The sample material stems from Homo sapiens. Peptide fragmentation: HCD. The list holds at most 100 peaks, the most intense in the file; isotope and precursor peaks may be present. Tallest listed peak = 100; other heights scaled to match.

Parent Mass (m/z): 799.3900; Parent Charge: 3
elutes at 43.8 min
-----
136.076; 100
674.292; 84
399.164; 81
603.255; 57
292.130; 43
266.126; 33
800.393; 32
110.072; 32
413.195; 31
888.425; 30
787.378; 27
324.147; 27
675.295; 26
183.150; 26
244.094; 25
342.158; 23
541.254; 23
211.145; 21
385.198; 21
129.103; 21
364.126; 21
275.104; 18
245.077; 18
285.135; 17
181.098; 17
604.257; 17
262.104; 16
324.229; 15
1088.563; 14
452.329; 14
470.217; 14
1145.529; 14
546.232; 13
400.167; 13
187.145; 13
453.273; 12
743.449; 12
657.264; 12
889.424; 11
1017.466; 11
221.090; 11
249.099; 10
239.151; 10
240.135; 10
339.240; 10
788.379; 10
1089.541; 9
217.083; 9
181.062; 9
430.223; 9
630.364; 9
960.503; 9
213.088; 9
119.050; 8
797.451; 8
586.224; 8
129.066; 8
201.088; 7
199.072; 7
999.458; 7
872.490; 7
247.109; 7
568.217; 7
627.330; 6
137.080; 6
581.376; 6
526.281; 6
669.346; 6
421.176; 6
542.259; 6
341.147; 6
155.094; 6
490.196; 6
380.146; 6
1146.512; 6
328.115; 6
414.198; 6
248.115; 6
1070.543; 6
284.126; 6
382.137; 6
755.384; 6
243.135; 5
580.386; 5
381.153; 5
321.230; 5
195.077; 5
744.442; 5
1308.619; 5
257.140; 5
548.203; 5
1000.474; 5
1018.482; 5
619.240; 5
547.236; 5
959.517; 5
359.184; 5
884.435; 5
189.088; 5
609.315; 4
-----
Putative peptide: YQKPIIQ[+0.9840]SEYGAETIAGFHQD (99%)
Mods: deamidation on Q7
Calculated monoisotopic mass: 2395.1332 Da
Error: +6.2 ppm
Matched intensity: 70%
Taxon: Homo sapiens
Precursor neutral mass: 2395.148 Da
Order not shown by the fragments: Y1-Q2, K3-I5, G11-A12, Q20-D21
Identified fragments:
immonium H 110.072
int(GA) 129.066
immonium Y 136.076
immonium Y+i 137.080
int(PI-CO) 183.150
int(Q[+0.9840]S-CO) 189.088
int(Q[+0.9840]S-H2O) 199.072
int(AE) 201.088
int(PI) 211.145
int(Q[+0.9840]S) 217.083
int(IQ[+0.9840]) 243.135
y2-H2O 244.094
y2-NH3 245.077
int(FH-CO) 257.140
y2 262.104
int(HQ) 266.126
b2-NH3 275.104
int(FH) 285.135
b2 292.130
int(PII) 324.229
int(KPI) 339.240
int(GFH) 342.158
int(SEY) 380.146
y3-H2O 381.153
y3-NH3 382.137
y3 399.164
y3+i 400.167
int(FHQ) 413.195
int(FHQ)+i 414.198
int(EYGA) 421.176
int(PIIQ[+0.9840]) 453.273
int(GFHQ) 470.217
y4 546.232
y4+i 547.236
y5-NH3 586.224
y5 603.255
y5+i 604.257
b5 630.364
y6-NH3 657.264
int(PIIQ[+0.9840]SE) 669.346
y6 674.292
y6+i 675.295
b6 743.449
y7 787.378
y7+i 788.379
b7 872.490
y8 888.425
y8+i 889.424
b8 959.517
y9-H2O 999.458
y9 1017.466
b9 1088.563
y11 1145.529